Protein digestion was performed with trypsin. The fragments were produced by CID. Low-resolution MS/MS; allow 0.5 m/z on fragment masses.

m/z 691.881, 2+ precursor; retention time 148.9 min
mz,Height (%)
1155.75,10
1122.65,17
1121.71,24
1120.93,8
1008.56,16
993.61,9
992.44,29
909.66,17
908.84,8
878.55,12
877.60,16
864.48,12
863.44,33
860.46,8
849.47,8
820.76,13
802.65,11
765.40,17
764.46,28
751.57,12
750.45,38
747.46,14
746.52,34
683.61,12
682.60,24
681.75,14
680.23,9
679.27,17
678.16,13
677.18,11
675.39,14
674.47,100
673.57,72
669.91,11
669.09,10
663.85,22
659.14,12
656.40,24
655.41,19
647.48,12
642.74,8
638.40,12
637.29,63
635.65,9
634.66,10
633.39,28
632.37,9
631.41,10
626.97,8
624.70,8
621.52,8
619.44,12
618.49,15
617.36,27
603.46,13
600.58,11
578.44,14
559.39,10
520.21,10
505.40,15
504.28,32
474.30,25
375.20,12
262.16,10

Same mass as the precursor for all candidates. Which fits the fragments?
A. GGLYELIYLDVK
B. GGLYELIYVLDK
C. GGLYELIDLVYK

Option B. A count of matched b and y ions gives 13 for A, 17 for B and 11 for C.

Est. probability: 0.99
Explained peaks: 637.29 y(5), 750.45 y(6), 746.52 b(7), 863.44 y(7), 992.44 y(8), 633.39 b(6), 474.30 y(4), 1121.71 b(10), 1122.65 b(10) iso1, 909.66 b(8), 1008.56 b(9), 578.44 y(9)^2, 747.46 b(7) iso1, 751.57 y(6) iso1, 638.40 y(5) iso1, 375.20 y(3), 864.48 y(7) iso1, 1155.75 y(9), 520.21 b(5), 262.16 y(2), 993.61 y(8) iso1